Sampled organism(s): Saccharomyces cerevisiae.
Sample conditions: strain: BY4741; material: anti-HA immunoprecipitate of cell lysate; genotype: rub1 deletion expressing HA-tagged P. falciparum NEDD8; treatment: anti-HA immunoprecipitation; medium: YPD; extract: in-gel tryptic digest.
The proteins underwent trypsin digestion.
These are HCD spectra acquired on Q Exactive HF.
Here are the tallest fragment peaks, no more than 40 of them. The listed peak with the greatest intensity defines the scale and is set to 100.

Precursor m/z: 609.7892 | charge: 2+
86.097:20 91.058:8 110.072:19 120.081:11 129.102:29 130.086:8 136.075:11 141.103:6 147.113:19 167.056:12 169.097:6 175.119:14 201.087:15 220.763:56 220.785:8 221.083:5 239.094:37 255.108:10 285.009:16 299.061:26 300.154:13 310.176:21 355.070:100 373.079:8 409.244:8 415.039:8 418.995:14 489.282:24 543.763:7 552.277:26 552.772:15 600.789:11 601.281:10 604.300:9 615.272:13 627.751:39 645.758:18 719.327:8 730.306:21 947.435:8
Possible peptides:
#1 DREVDDLSNR	0.99
Modified residues: none | Chemical formula: C47H79N17O21 | Precursor mass error: +0.2 ppm | Share of listed intensity explained: 25% | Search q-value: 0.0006 | Source protein: LAS seventeen-binding protein 3 (LSB3, P43603) | Location: 364-373
Explained peaks: immonium L/I (86.097); y1 (175.119); b2-NH3 (255.108); y4 (489.282); y9-NH3^2+ (543.763); y9^2+ (552.277); parent-H2O^2+ (600.789); parent-NH3^2+ (601.281); y5 (604.300); b5 (615.272); y6 (719.327); b6 (730.306); y8 (947.435)